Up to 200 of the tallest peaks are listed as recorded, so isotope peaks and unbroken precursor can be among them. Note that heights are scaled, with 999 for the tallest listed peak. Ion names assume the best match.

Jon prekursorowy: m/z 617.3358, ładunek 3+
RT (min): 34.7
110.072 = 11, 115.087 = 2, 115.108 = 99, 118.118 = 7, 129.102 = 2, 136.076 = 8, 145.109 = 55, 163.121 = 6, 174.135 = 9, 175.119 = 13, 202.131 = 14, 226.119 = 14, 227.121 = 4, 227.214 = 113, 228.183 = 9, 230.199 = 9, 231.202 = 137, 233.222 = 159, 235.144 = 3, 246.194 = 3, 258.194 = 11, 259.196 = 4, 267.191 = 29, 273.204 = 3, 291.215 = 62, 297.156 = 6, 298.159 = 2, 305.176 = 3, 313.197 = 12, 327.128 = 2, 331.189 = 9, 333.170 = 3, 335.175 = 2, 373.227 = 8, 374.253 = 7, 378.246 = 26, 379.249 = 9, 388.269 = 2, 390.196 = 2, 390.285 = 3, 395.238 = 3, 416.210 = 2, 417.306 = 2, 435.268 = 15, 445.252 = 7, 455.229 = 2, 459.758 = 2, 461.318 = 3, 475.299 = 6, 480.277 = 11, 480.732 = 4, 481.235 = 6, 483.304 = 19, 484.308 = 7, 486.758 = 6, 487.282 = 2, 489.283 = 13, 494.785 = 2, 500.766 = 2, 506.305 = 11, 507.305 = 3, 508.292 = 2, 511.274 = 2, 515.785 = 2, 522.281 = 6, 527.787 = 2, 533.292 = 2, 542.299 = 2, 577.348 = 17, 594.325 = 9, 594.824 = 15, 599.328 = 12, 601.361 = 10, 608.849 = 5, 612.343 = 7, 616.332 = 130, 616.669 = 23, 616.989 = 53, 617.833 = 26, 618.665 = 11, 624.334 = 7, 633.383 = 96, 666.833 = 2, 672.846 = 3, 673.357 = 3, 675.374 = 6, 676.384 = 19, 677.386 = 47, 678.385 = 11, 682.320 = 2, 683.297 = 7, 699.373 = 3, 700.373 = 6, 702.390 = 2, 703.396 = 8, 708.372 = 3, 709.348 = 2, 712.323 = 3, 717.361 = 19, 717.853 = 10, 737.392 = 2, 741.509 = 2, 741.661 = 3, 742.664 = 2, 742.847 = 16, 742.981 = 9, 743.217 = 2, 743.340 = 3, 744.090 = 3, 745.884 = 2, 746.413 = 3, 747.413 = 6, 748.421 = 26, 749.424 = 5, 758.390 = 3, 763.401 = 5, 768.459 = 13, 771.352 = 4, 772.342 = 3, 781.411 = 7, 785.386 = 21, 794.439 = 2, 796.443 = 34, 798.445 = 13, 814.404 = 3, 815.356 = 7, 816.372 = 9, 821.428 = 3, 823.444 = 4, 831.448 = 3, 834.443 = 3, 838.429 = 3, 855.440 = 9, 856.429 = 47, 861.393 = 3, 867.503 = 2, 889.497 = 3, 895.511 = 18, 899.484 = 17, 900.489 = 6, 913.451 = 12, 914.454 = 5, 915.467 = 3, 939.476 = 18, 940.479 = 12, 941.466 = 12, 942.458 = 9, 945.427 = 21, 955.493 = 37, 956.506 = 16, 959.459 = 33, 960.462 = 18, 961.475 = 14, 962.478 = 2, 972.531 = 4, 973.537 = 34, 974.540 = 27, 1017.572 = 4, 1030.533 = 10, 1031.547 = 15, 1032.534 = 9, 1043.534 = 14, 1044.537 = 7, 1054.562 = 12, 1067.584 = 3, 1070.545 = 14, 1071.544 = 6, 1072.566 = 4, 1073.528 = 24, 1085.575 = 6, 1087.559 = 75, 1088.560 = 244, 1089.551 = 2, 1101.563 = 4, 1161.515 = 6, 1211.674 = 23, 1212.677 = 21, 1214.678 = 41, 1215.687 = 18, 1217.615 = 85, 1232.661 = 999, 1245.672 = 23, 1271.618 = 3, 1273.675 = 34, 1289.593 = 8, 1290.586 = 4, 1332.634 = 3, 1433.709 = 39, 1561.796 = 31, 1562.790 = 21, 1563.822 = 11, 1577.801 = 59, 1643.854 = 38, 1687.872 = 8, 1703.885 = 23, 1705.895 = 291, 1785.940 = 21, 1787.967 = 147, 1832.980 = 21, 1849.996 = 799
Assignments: 115.108 [reporter]; 136.076 [immonium Y]; 145.109 [cleaved tag]; 273.204 [y1-H2O]; 291.215 [y1]; 378.246 [y2]; 379.249 [y2 isotope]; 417.306 [b1]; 435.268 [y3]; 489.283 [y4-NH3]; 506.305 [y4]; 507.305 [y4 isotope]; 527.787 [y10++]; 577.348 [y5]; 633.383 [b3]; 666.833 [y12++]; 672.846 [b10++]; 699.373 [b11-H2O++]; 708.372 [b11++]; 717.361 [y13++]; 785.386 [y7]; 796.443 [b4]; 838.429 [y8-H2O]; 856.429 [y8]; 895.511 [b5]; 955.493 [y9]; 1054.562 [y10]; 1217.615 [y11]; 1245.672 [a9]; 1273.675 [b9]; 1332.634 [y12]; 1433.709 [y13]; 1849.996 [parent]
Match: [iTRAQ4plex]-K[iTRAQ4plex]TDYVVAGEAAGSK[iTRAQ4plex] plus a sodium ion in place of a proton (+21.982 Da), site not determined
Confidence: 40%
Close rivals: something unlisted [60%]
Measured neutral mass: 1848.986 Da

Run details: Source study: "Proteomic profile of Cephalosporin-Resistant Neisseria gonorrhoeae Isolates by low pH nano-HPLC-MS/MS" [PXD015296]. The sample is from Neisseria gonorrhoeae. Sample details: material: cells; medium: GC agar; time: 20 h growth; extract: whole-cell lysate, tryptic peptides; itraq channels: reference strain ATCC 49226 (114) and three cephalosporin-resistant clinical isolates (115, 116, 117). The protease used was trypsin. The spectra were recorded on Q Exactive.